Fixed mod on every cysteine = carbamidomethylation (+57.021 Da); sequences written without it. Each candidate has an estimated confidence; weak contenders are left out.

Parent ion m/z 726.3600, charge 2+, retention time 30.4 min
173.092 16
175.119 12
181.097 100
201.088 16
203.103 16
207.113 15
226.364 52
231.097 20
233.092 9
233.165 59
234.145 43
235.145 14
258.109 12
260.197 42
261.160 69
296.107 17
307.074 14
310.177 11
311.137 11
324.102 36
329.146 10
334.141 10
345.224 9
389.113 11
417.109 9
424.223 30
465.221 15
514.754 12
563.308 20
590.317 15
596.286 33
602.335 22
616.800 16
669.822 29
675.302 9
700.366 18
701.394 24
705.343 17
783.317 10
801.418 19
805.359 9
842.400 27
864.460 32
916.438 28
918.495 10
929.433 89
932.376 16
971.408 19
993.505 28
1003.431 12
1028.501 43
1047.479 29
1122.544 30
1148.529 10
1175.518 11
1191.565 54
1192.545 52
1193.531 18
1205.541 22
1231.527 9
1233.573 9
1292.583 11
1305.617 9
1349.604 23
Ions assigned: 260.20 (y2); 590.32 (y5); 705.34 (y6); 842.40 (y7); 929.43 (y8); 465.22 (y8²⁺); 1028.50 (y9); 514.75 (y9²⁺); 1191.57 (y10); 596.29 (y10²⁺); 669.82 (y11²⁺); 261.16 (b2); 424.22 (b3); 1305.62 (b11); 233.17 (a2)
Proposed sequence: IFYVSHDSQDLK
Posterior probability: 99%
Alternatives: none
Calculated mass: 1450.7092 Da | Error: -2.6 ppm | Bond coverage: 9 of 11 | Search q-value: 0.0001 | Protein match: Carboxyl-terminal PDZ ligand of neuronal nitric oxide synthase protein (NOS1AP, O75052) | Neutral mass: 1450.705 Da | Order taken from the database: S8-D10
Further peaks fit a co-eluting peptide: YCTETSGVHGDSPYGSGTMDTHSLESK (4+, m/z 726.56): 234.15 (y2); 324.10 (b2); 563.31 (y5); 700.37 (y6); 916.44 (y8); 1047.48 (y9); 1148.53 (y10); 1292.58 (y12); 1349.60 (y13)

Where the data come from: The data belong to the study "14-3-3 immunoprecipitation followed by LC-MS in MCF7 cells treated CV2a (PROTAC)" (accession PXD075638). Biological source: Homo sapiens. Enzymatic digestion was performed using trypsin. Mass spectrometer Orbitrap Exploris 480, fragmentation HCD.